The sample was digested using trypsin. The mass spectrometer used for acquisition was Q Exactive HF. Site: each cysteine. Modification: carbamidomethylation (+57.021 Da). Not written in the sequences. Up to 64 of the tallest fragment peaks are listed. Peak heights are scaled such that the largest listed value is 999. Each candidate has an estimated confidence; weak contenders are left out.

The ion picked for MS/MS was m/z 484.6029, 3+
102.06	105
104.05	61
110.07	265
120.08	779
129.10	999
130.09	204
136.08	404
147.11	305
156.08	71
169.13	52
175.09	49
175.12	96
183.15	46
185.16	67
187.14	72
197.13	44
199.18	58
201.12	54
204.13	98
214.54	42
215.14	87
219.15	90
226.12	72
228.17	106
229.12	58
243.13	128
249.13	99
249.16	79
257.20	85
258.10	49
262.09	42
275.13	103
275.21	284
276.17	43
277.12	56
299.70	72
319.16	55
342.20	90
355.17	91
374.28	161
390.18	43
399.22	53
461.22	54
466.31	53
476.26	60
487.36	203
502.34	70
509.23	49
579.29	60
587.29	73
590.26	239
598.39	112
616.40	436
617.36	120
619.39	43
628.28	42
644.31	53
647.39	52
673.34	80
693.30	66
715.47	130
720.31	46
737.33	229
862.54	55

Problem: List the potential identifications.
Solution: M(ox)NKAEFVELVKK
Confidence: high

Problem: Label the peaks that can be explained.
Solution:
m/z 102.06: imm E
m/z 104.05: imm M
m/z 120.08: imm F
m/z 129.10: y1-H2O
m/z 130.09: y1-NH3
m/z 147.11: y1
m/z 201.12: internal VE-CO
m/z 215.14: internal EL-CO
m/z 228.17: internal VK
m/z 229.12: internal VE
m/z 243.13: internal EL
m/z 249.13: internal EF-CO
m/z 257.20: y2-H2O
m/z 262.09: b2
m/z 275.21: y2
m/z 277.12: internal EF
m/z 299.70: y5-H2O(2+)
m/z 342.20: internal VEL
m/z 374.28: y3
m/z 390.18: b3
m/z 461.22: b4
m/z 487.36: y4
m/z 590.26: b5
m/z 598.39: y5-H2O
m/z 616.40: y5
m/z 715.47: y6
m/z 720.31: b6-NH3
m/z 737.33: b6
m/z 862.54: y7

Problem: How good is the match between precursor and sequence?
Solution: theoretical_mz=484.6024; error=+1.0 ppm.